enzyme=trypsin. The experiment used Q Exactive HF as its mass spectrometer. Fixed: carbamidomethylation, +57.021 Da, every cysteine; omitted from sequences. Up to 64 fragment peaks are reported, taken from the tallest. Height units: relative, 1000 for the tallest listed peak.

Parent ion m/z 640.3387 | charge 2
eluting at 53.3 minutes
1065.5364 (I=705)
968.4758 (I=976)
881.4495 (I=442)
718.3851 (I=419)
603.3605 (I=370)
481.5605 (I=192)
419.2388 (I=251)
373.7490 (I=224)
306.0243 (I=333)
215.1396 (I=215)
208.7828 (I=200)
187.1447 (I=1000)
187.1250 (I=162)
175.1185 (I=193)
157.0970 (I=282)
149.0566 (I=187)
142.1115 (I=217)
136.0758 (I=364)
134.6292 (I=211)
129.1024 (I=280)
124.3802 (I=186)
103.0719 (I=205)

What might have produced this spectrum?
LTPSYDLAPFR
Match confidence: 0.99

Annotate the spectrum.
immonium Y	136.0758
y1	175.1185
a2	187.1447
b2	215.1396
y3	419.2388
y5	603.3605
y6	718.3851
y7	881.4495
y8	968.4758
y9	1065.5364

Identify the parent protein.
Peroxisomal sarcosine oxidase (PIPOX, Q9P0Z9), residues 368 to 378.

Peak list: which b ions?
b2.